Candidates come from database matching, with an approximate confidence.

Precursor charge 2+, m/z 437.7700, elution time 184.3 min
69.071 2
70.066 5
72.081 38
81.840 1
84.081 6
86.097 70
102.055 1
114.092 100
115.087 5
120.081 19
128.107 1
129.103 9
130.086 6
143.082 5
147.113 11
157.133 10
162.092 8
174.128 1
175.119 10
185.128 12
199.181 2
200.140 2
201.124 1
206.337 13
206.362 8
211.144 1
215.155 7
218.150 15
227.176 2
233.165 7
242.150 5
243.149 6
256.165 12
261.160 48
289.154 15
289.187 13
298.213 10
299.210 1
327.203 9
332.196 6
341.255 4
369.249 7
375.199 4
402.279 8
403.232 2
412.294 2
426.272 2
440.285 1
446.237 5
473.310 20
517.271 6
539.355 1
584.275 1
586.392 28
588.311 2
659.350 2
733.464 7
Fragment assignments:
* 147.11 = y1
* 218.15 = y2
* 289.19 = y3
* 473.31 = y5
* 586.39 = y6
* 733.46 = y7
* 289.15 = b2
* 129.10 = y1-H2O
* 130.09 = y1-NH3
* 200.14 = y2-H2O
* 201.12 = y2-NH3
* 114.09 = a1
* 261.16 = a2
* 115.09 = AA-CO internal
* 143.08 = AA internal
* 157.13 = LA-CO internal
* 185.13 = LA internal
* 256.17 = ALA internal
* 298.21 = LAL internal
* 327.20 = ALAA internal
* 332.20 = FLA internal
* 369.25 = LALA internal
* 72.08 = imm. V
* 84.08 = imm. K-NH3
* 86.10 = imm. L/I
* 120.08 = imm. F
What it could be: {"(ac)-VFLALAAK": "99%"}
Modified residues: acetylation on the N-terminus
Molecular formula: C43H71N9O10
Monoisotopic mass: 873.5324 Da
Precursor mass error: -7.9 ppm
Explained intensity: 80%
Cleavages seen: 6 of 7
From protein: DNA-dependent protein kinase catalytic subunit (PRKDC, P78527)
Neutral mass: 873.525 Da

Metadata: Species sampled: Homo sapiens. The protease here was trypsin. The fragments were produced by HCD.